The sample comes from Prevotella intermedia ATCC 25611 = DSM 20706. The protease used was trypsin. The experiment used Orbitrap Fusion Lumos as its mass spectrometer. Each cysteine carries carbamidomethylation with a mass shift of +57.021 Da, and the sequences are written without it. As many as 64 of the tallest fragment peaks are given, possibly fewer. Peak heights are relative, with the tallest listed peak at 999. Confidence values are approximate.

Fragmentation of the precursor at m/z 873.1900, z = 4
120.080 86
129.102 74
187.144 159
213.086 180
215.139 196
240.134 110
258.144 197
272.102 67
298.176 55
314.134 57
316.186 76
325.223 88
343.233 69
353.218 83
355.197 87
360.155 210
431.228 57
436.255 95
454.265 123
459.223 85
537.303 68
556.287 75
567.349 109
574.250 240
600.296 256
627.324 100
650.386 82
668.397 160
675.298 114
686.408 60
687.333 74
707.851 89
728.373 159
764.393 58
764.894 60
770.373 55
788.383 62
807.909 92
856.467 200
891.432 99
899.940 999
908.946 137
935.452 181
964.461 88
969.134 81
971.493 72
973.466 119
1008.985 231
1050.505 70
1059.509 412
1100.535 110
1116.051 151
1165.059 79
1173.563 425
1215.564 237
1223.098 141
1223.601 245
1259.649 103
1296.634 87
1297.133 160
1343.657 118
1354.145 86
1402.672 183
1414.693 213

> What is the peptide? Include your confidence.
VGTLTLTPDFVDITAEW(ox)SIAKDEDKTAAFYR
How sure: 90%

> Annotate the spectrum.
y4 556.29
y5 627.32
y6 728.37
y7 856.47
y8 971.49
y9 1100.54
y10 1215.56
y11 1343.66
y12 1414.69
y12^2 707.85
y13^2 764.39
y14^2 807.91
y15^2 908.95
y16^2 973.47
y17^2 1008.99
y18^2 1059.51
y19^2 1116.05
y20^2 1173.56
y21^2 1223.10
y22^2 1296.63
y23^2 1354.15
y24^2 1402.67
y24^3 935.45
y25^3 969.13
b3 258.14
b7 686.41
b12 1259.65
y15-18^2 899.94
y16-18^2 964.46
y18-18^2 1050.51
y20-17^2 1165.06
b3-18 240.13
b4-18 353.22
b5-18 454.27
b6-18 567.35
b7-18 668.40
a2 129.10
internal TL-28 187.14
internal PD 213.09
internal TL 215.14
internal TLT-18 298.18
internal TPD 314.13
internal TLT 316.19
internal PDF 360.16
internal PDFV 459.22
internal PDFVD 574.25
internal PDFVDI 687.33
Imm-F 120.08
y13^2 isotope 764.89
y21^2 isotope 1223.60
y22^2 isotope 1297.13

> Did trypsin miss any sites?
No cut occurred after K21 and K25, so the count is 2.